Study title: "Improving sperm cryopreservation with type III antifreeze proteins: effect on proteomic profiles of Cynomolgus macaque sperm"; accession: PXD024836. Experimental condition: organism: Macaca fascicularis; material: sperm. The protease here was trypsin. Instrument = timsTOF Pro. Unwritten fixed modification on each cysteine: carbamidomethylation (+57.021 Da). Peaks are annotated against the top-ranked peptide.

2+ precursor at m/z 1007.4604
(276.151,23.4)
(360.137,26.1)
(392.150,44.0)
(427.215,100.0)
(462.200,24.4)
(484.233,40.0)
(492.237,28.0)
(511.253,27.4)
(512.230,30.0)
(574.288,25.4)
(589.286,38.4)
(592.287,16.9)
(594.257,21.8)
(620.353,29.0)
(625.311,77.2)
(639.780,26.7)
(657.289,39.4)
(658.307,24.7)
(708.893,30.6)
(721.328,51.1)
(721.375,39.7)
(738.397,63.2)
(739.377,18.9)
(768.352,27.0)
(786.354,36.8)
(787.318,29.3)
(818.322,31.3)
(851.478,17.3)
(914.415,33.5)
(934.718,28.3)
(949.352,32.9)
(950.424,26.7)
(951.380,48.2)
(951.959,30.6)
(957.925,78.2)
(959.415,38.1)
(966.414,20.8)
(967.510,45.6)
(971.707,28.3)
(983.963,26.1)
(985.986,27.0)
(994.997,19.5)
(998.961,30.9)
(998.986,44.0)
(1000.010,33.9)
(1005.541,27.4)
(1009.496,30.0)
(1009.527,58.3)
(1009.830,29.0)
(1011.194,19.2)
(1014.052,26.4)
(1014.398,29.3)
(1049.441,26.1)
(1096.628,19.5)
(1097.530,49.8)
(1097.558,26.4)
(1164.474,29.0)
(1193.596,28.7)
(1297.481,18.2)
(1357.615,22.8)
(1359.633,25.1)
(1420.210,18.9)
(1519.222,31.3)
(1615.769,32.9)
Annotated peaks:
- y2 +EK, 276.151
- y5 +SYV, 625.311
- y6 +I, 738.397
- y7 +L, 851.478
- y9 +MD, 1097.558
- y11 +EM, 1357.615
- y16^2+, 957.925
- b4, 427.215
- b7 +TEE, 786.354
- y6-NH3, 721.375
- b7-H2O, 768.352
- precursor-NH3^2+, 998.961
- internal TEE, 360.137
Top candidate: VPETTEEMMDLISYVEK
Match confidence: 0.99
Lower-ranked matches: none
Modified residues: none | Mass error: -12.9 ppm | Bond coverage: 9 of 16 | Precursor neutral mass: 2012.906 Da | Order not fixed by the main ion series: P2-T4, T5-E6, M9-D10, S13-V15, E16-K17